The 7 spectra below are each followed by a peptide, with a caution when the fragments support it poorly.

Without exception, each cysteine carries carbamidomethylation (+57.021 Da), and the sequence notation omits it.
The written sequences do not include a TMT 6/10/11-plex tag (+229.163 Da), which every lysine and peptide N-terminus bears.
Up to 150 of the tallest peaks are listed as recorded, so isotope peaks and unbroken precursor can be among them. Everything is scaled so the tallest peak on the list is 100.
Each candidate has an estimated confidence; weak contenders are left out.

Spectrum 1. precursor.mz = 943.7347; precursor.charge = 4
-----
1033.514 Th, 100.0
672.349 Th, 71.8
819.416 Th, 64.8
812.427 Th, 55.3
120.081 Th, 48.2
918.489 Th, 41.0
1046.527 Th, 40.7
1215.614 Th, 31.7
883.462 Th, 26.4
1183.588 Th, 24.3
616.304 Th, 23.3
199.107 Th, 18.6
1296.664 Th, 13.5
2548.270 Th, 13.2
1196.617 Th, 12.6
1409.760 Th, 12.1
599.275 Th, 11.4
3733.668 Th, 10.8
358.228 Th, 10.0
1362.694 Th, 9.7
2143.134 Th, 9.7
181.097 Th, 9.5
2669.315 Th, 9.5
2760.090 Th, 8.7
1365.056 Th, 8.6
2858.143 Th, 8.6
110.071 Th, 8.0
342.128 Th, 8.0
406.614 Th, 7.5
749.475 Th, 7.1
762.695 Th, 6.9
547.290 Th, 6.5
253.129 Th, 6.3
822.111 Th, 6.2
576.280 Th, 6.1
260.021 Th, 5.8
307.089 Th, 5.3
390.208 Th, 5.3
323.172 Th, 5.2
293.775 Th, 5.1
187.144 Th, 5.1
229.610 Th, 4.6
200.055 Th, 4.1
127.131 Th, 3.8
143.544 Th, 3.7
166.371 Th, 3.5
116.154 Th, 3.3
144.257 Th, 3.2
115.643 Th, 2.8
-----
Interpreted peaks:
m/z 390.208: y3 +TNR
m/z 616.304: y5 +PE
m/z 812.427: y7 +PV
m/z 883.462: y8 +A
m/z 1046.527: y9 +Y
m/z 1183.588: y10 +H
m/z 1296.664: y11 +I
m/z 1409.760: y12 +I
m/z 1196.617: y23^2+
m/z 358.228: b1 +Q
m/z 672.349: b4 +QAD
m/z 819.416: b5 +F
m/z 918.489: b6 +V
m/z 1033.514: b7 +D
m/z 599.275: y5-17
m/z 1215.614: b9-18
m/z 1362.694: b10-18
m/z 181.097: int PT-18
m/z 199.107: int PT
m/z 110.071: imm(H)
m/z 120.081: imm(F)
m/z 127.131: reporter ion
Ranking:
  QQADFVDLSFPTISSTGPNGAIIHYAPVPETNR: 0.90
Calculated mass: 3770.9107 Da
Bonds covered: 14 of 32
Source protein: Xaa-Pro aminopeptidase 1 (XPNPEP1, Q9NQW7)

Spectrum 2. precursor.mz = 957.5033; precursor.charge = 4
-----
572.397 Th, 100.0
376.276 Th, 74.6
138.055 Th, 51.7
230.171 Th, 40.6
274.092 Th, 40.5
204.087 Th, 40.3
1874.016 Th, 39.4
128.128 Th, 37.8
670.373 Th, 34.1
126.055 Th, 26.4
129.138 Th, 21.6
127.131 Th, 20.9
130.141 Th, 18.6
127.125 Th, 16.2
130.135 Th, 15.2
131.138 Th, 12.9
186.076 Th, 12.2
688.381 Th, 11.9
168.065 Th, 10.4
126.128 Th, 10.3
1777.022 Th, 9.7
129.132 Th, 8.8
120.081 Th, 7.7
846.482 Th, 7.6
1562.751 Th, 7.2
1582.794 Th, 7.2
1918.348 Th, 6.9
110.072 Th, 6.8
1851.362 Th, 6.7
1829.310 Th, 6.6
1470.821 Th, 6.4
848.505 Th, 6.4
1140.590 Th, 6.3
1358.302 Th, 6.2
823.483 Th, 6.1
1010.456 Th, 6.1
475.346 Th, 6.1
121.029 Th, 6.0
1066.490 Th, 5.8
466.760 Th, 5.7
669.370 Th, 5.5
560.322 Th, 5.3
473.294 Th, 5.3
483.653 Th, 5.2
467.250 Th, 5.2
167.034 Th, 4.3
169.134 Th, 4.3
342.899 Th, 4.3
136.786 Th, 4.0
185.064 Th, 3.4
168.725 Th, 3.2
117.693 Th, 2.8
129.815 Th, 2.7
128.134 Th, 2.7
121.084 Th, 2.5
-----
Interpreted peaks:
m/z 376.276: y1 +K
m/z 475.346: y2 +V
m/z 572.397: y3 +P
m/z 848.505: y5 +FE
m/z 473.294: b3 +GSV
m/z 560.322: b4 +S
m/z 688.381: b5 +Q
m/z 670.373: b5-18
m/z 120.081: imm(F)
m/z 230.171: tag ion
m/z 126.128: reporter ion
m/z 127.125: reporter ion
m/z 127.131: reporter ion
m/z 128.128: reporter ion
m/z 128.134: reporter ion
m/z 129.132: reporter ion
m/z 129.138: reporter ion
m/z 130.135: reporter ion
m/z 130.141: reporter ion
m/z 131.138: reporter ion
Ranking:
  GSVSQPST[+79.9663]PSPPKPTGIFQTSANSSFEPVK: 0.30
  GSVSQPS[+79.9663]TPSPPKPTGIFQTSANSSFEPVK: 0.10
  GSVSQPSTPS[+79.9663]PPKPTGIFQTSANSSFEPVK: 0.10
  none of these: 0.50
Positional isomers that this scan does not fully resolve.

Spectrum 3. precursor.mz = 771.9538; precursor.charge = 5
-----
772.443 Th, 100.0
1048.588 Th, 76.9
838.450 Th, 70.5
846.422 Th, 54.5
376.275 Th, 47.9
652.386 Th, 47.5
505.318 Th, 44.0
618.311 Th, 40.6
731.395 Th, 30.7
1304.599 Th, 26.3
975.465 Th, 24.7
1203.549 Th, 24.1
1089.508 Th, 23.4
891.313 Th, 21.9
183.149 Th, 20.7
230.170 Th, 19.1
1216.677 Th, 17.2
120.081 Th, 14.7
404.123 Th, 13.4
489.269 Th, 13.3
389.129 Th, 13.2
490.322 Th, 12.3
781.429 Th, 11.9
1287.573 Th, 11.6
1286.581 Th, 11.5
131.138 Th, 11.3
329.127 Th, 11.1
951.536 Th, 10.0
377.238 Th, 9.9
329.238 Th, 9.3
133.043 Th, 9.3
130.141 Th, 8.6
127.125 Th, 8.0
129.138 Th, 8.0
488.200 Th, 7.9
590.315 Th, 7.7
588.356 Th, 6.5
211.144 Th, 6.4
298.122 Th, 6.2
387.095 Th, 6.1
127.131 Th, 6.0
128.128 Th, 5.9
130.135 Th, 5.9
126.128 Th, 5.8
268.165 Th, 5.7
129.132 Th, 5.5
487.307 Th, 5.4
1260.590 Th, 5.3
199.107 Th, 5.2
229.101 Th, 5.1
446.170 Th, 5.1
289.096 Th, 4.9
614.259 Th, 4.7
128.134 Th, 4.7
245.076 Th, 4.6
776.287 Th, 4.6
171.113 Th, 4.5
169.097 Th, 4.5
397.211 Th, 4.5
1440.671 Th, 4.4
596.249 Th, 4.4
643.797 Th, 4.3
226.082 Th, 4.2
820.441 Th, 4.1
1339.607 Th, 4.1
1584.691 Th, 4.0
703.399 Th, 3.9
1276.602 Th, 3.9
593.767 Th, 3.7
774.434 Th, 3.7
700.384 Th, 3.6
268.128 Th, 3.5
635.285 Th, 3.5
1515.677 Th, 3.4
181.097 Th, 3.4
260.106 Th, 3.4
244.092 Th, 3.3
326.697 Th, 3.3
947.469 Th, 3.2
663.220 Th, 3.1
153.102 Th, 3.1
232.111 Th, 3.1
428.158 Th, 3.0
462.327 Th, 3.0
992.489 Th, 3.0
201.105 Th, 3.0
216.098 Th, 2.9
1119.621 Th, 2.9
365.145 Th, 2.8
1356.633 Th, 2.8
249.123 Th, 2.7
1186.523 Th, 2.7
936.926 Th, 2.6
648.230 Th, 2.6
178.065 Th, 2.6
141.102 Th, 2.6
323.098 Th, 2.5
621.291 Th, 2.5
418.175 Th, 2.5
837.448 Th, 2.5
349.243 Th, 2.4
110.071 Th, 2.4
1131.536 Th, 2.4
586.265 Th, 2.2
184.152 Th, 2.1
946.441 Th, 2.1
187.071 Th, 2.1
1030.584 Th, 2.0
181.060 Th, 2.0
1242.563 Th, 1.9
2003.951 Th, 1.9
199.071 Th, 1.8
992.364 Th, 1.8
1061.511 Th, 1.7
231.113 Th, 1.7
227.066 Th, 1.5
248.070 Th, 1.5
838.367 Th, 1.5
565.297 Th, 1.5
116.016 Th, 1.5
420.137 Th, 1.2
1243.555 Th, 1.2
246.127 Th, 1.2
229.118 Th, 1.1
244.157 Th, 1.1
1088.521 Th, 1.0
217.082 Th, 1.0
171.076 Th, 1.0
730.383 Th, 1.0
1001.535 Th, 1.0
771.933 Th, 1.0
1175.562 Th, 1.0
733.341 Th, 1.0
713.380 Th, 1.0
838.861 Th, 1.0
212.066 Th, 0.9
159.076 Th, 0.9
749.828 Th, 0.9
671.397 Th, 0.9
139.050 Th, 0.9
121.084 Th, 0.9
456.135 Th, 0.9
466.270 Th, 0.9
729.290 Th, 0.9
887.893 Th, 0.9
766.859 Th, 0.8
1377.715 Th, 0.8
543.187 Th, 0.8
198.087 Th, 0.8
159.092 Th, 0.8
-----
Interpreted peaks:
m/z 376.275: y1 +K
m/z 505.318: y2 +E
m/z 652.386: y3 +F
m/z 326.697: y3^2+
m/z 781.429: y4 +E
m/z 838.450: y5 +G
m/z 951.536: y6 +I
m/z 1048.588: y7 +P
m/z 1119.621: y8 +A
m/z 1216.677: y9 +P
m/z 329.238: b1 +V
m/z 489.269: b2 +C
m/z 618.311: b3 +E
m/z 731.395: b4 +L
m/z 846.422: b5 +D
m/z 975.465: b6 +E
m/z 1089.508: b7 +N
m/z 1203.549: b8 +N
m/z 1304.599: b9 +T
m/z 487.307: y2-18
m/z 244.157: y2-18^2+
m/z 820.441: y5-18
m/z 1030.584: y7-18
m/z 713.380: b4-18
m/z 1186.523: b8-17
m/z 1286.581: b9-18
m/z 1287.573: b9-17
m/z 1515.677: b11-17
m/z 590.315: a3
m/z 703.399: a4
m/z 947.469: a6
m/z 1061.511: a7
m/z 1175.562: a8
m/z 1276.602: a9
m/z 141.102: int PA-28
m/z 159.076: int GE-28
m/z 169.097: int PA
m/z 171.113: int IG
m/z 181.097: int TP-18
m/z 183.149: int PI-28
m/z 187.071: int GE
m/z 198.087: int NT-18
m/z 199.107: int TP
m/z 201.105: int PM-28
m/z 211.144: int PI
m/z 216.098: int NT
m/z 217.082: int DE-28
m/z 226.082: int EN-18
m/z 227.066: int DE-18
m/z 229.101: int PM
m/z 229.118: int LD
m/z 232.111: int CV-28
m/z 244.092: int EN
m/z 245.076: int DE
m/z 248.070: int SC
m/z 260.106: int CV
m/z 268.165: int PIG
m/z 289.096: int CQ
m/z 329.127: int CPA
m/z 389.129: int PMC
m/z 397.211: int PIGE
m/z 404.123: int CQD
m/z 420.137: int CVC
m/z 446.170: int PTSC
m/z 488.200: int PMCV
m/z 565.297: int PAPIGE
m/z 614.259: int PTSCPA
m/z 648.230: int PMCVC
m/z 776.287: int PMCVCQ
m/z 120.081: imm(F)
m/z 133.043: imm(C(cam))
m/z 230.170: tag ion
m/z 126.128: reporter ion
m/z 127.125: reporter ion
m/z 127.131: reporter ion
m/z 128.128: reporter ion
m/z 128.134: reporter ion
m/z 129.132: reporter ion
m/z 129.138: reporter ion
m/z 130.135: reporter ion
m/z 130.141: reporter ion
m/z 131.138: reporter ion
m/z 121.084: imm(F) M+1
m/z 184.152: int PI-28 M+1
Ranking:
  VCELDENNTPMCVCQDPTSCPAPIGEFEK: 0.99
Calculated mass: 3854.7336 Da
Bonds covered: 18 of 28
Source protein: SPARC (SPARC, P09486)

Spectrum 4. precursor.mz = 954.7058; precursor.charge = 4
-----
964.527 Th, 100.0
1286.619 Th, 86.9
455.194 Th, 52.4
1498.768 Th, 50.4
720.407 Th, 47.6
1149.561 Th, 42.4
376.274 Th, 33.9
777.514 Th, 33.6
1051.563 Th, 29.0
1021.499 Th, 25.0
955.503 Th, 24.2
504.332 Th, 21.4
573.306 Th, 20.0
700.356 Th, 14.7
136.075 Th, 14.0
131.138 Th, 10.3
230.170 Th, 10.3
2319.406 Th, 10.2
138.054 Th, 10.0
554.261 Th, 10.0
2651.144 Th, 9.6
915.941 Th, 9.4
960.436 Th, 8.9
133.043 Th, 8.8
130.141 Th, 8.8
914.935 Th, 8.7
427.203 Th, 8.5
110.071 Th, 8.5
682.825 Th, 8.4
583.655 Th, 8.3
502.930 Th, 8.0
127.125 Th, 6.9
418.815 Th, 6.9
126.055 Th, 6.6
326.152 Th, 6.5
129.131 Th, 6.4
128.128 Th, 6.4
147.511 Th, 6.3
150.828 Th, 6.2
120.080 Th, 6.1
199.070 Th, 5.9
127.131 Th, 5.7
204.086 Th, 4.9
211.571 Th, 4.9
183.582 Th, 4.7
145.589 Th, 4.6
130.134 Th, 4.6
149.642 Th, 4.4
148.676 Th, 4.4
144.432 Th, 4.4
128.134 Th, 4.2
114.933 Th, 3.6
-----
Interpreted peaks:
m/z 376.274: y1 +K
m/z 504.332: y2 +Q
m/z 720.407: y4 +SE
m/z 964.527: y6 +PF
m/z 1051.563: y7 +S
m/z 573.306: b3 +IDD
m/z 1021.499: b7
m/z 1149.561: b8 +Q
m/z 1286.619: b9 +H
m/z 700.356: b10^2+ +L
m/z 1498.768: b11 +V
m/z 960.436: b14^2+ +CTC
m/z 326.152: int PPM
m/z 455.194: int PPME
m/z 554.261: int PPMEV
m/z 110.071: imm(H)
m/z 120.080: imm(F)
m/z 133.043: imm(C(cam))
m/z 136.075: imm(Y)
m/z 230.170: tag ion
m/z 127.125: reporter ion
m/z 127.131: reporter ion
m/z 128.128: reporter ion
m/z 128.134: reporter ion
m/z 129.131: reporter ion
m/z 130.134: reporter ion
m/z 130.141: reporter ion
m/z 131.138: reporter ion
Ranking:
  IDDIYGDQHLVCTCPPMEVYESPFSEQK: 0.90
Calculated mass: 3814.7934 Da
Bonds covered: 12 of 27
Source protein: Glycine dehydrogenase (decarboxylating), mitochondrial (GLDC, P23378)

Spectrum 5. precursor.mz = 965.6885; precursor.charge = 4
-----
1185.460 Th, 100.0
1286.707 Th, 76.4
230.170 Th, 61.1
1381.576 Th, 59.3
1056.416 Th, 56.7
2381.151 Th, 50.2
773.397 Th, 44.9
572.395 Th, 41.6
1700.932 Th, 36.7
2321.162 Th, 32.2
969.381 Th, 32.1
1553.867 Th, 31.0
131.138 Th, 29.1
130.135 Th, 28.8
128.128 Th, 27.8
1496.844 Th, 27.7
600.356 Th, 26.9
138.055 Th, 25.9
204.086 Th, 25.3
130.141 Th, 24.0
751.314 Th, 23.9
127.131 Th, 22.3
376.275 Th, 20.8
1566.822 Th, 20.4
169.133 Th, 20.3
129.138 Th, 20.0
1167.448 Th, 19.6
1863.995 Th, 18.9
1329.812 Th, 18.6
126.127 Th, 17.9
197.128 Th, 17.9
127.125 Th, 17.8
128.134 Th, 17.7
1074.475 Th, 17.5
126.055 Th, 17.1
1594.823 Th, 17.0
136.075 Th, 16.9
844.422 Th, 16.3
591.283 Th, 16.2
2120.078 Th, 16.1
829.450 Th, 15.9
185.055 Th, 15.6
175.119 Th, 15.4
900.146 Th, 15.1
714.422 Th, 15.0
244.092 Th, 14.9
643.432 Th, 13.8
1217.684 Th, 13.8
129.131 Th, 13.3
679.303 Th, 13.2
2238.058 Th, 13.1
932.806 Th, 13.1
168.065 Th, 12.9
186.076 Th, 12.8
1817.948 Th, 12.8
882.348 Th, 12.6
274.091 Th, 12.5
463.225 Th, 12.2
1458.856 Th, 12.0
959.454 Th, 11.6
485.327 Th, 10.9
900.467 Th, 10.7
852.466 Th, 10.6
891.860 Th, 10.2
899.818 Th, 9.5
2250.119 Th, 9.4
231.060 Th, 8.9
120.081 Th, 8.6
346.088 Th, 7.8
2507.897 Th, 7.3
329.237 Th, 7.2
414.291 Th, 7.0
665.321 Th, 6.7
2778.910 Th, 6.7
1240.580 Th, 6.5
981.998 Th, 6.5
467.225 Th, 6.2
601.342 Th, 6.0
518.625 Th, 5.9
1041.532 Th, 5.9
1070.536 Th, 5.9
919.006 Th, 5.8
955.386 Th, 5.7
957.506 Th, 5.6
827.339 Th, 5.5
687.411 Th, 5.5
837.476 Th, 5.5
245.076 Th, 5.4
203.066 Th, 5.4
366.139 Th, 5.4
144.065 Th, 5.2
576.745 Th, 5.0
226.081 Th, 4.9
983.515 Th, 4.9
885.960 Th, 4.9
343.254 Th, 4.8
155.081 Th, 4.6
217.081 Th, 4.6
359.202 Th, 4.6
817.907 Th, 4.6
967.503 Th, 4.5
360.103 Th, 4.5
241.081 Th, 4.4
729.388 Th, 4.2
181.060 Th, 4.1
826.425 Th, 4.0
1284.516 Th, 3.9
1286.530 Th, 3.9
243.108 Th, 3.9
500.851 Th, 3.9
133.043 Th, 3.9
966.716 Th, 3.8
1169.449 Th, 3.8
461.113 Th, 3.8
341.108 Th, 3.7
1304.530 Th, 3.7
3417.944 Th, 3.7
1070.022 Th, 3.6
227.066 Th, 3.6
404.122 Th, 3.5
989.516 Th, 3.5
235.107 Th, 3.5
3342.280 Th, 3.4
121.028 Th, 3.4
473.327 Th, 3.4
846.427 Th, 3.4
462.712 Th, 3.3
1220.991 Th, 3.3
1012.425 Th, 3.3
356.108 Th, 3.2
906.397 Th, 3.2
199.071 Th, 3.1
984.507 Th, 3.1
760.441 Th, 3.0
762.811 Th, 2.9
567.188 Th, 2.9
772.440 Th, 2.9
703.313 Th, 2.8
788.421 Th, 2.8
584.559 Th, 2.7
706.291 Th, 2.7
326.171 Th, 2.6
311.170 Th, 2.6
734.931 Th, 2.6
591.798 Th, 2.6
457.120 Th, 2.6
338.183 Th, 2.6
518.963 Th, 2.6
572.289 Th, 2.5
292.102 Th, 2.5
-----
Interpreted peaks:
m/z 175.119: y1 +R
m/z 463.225: y4 +SNS
m/z 591.283: y5 +Q
m/z 751.314: y6 +C
m/z 882.348: y7 +M
m/z 969.381: y8 +S
m/z 1056.416: y9 +S
m/z 1185.460: y10 +E
m/z 1284.516: y11 +V
m/z 1381.576: y12 +P
m/z 329.237: b1 +V
m/z 773.397: b5
m/z 1217.684: b7 +SK
m/z 1594.823: b10 +S[+79.9663]PL
m/z 826.425: b11^2+ +G
m/z 1167.448: y10-18
m/z 1286.707: b8-98
m/z 1496.844: b10-98
m/z 1553.867: b11-98
m/z 817.907: b11-17^2+
m/z 1700.932: b12-98
m/z 1863.995: b13-98
m/z 1070.022: b15-98^2+
m/z 2381.151: b17-98
m/z 1566.822: a10
m/z 169.133: int PV-28
m/z 185.055: int DS-18
m/z 197.128: int PV
m/z 199.071: int ES-18
m/z 203.066: int DS
m/z 217.081: int ES
m/z 243.108: int NQ
m/z 244.092: int QD
m/z 311.170: int NPV
m/z 326.171: int PVE
m/z 404.122: int CDQ
m/z 567.188: int YCDQ
m/z 120.081: imm(F)
m/z 133.043: imm(C(cam))
m/z 136.075: imm(Y)
m/z 230.170: tag ion
m/z 126.127: reporter ion
m/z 127.125: reporter ion
m/z 127.131: reporter ion
m/z 128.128: reporter ion
m/z 128.134: reporter ion
m/z 129.131: reporter ion
m/z 129.138: reporter ion
m/z 130.135: reporter ion
m/z 130.141: reporter ion
m/z 131.138: reporter ion
Ranking:
  VSNQDSKS[+79.9663]PLGFYCDQNPVESSMCQSNSR: 0.98
Calculated mass: 3858.7054 Da
Bonds covered: 15 of 28
Source protein: Nuclear receptor coactivator 3 (NCOA3, Q9Y6Q9)

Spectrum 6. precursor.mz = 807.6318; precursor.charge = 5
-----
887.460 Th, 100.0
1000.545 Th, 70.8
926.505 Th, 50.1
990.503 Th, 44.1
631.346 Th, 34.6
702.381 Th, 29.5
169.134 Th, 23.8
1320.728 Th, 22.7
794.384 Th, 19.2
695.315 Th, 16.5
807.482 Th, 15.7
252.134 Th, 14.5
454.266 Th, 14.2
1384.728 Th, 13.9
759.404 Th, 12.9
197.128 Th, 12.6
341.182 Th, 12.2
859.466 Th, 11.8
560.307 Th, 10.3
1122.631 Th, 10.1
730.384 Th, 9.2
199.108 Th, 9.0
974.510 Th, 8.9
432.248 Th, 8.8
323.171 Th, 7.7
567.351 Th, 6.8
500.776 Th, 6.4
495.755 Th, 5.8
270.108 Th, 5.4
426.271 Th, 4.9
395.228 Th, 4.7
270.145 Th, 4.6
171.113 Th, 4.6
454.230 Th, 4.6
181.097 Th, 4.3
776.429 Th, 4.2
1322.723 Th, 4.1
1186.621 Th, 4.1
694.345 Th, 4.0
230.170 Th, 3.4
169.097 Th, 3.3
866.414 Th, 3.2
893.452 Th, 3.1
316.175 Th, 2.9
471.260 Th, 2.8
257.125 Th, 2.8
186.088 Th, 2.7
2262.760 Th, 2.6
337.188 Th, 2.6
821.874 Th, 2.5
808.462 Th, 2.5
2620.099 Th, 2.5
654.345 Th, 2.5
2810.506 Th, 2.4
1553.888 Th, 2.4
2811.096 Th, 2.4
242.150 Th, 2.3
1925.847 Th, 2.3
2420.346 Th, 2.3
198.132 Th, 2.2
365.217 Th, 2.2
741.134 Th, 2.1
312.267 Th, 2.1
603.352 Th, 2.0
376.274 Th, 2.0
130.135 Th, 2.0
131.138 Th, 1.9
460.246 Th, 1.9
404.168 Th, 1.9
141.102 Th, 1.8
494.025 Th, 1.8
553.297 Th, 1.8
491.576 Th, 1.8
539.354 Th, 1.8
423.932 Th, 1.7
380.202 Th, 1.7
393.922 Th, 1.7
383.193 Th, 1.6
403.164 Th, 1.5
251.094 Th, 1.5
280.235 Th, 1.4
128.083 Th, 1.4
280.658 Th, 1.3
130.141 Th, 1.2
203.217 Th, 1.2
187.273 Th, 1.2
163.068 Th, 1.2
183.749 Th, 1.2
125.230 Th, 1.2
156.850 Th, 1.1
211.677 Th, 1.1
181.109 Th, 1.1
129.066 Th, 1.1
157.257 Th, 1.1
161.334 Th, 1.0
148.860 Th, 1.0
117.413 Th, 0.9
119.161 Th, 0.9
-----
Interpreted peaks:
m/z 695.315: y6
m/z 794.384: y7 +V
m/z 893.452: y8 +V
m/z 990.503: y9 +P
m/z 495.755: y9^2+
m/z 1186.621: y11 +PV
m/z 1384.728: y13 +PT
m/z 432.248: b2 +AM
m/z 560.307: b3 +Q
m/z 631.346: b4 +A
m/z 702.381: b5 +A
m/z 759.404: b6 +G
m/z 887.460: b7 +Q
m/z 1000.545: b8 +I
m/z 730.384: y7-64
m/z 926.505: y9-64
m/z 1122.631: y11-64
m/z 1320.728: y13-64
m/z 603.352: a4
m/z 859.466: a7
m/z 129.066: int AG
m/z 141.102: int PA-28
m/z 169.097: int PA
m/z 169.134: int PV-28
m/z 171.113: int GL
m/z 181.097: int PT-18
m/z 186.088: int GQ
m/z 197.128: int PV
m/z 199.108: int PT
m/z 242.150: int QI
m/z 252.134: int PAT-18
m/z 257.125: int AGQ
m/z 270.108: int PDG
m/z 270.145: int PAT
m/z 341.182: int PATA
m/z 383.193: int PDGL
m/z 395.228: int PTPV
m/z 454.230: int PDGLA
m/z 454.266: int PATAL
m/z 553.297: int PDGLAV
m/z 567.351: int PATALL
m/z 230.170: tag ion
m/z 130.135: reporter ion
m/z 130.141: reporter ion
m/z 131.138: reporter ion
m/z 198.132: int PV M+1
Ranking:
  AMQAAGQIPATALLPTMTPDGLAVTPTPVPVVGSQM[+15.9949]TR: 0.90
Calculated mass: 4033.1253 Da
Bonds covered: 13 of 37
Source protein: Splicing factor U2AF 65 kDa subunit (U2AF2, P26368)

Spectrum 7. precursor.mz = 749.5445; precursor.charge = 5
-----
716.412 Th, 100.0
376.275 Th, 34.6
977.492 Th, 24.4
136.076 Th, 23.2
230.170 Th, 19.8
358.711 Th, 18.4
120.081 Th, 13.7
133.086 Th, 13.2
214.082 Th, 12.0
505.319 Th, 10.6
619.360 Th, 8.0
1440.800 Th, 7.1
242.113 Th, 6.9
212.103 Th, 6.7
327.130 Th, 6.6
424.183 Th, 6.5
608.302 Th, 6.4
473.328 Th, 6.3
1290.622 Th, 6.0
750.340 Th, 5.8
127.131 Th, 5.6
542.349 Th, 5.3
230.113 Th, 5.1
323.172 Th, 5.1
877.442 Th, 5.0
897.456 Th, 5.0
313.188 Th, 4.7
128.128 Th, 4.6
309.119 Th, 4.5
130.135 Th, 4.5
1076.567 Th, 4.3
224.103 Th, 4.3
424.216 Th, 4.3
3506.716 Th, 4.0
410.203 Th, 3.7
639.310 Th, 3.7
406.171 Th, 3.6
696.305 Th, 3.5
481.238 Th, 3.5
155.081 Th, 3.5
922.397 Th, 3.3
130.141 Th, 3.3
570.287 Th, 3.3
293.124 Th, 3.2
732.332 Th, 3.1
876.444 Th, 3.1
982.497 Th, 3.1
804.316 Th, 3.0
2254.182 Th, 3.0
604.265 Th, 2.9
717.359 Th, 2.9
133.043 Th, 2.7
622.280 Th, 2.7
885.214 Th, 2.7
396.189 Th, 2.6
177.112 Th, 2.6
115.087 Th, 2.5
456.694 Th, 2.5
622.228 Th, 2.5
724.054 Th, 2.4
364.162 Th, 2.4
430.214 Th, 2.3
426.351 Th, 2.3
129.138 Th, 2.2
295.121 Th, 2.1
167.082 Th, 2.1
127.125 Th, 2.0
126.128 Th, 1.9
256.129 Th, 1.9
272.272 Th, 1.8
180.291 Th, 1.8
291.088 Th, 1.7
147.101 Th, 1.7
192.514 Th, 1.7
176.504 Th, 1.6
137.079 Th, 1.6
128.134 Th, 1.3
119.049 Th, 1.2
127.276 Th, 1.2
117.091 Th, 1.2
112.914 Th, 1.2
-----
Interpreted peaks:
m/z 716.412: b4
m/z 358.711: b4^2+
m/z 876.444: b5 +C
m/z 430.214: b5-17^2+
m/z 212.103: int AAS-18
m/z 230.113: int AAS
m/z 313.188: int ALQ
m/z 133.043: imm(C(cam))
m/z 136.076: imm(Y)
m/z 230.170: tag ion
m/z 126.128: reporter ion
m/z 127.125: reporter ion
m/z 127.131: reporter ion
m/z 128.128: reporter ion
m/z 128.134: reporter ion
m/z 129.138: reporter ion
m/z 130.135: reporter ion
m/z 130.141: reporter ion
m/z 137.079: imm(Y) M+1
Ranking:
  GLCRCRWSHAVCGTDGHTY[+79.9663]ANVCALQAASR: 0.15
  GLCRCRWSHAVCGTDGHT[+79.9663]YANVCALQAASR: 0.10
  GLCRCRWS[+79.9663]HAVCGTDGHTYANVCALQAASR: 0.10
  SLDFGSVALPVQNEDEEY[+79.9663]DEEDYEREK: 0.05
  none of these: 0.60

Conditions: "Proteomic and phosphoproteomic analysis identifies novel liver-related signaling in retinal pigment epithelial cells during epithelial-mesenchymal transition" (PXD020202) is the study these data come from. The sample originates from Homo sapiens. Digest: trypsin. The measurements were made on Q Exactive. Fragment peaks have been charge-reduced to 1+ wherever their charge could be determined.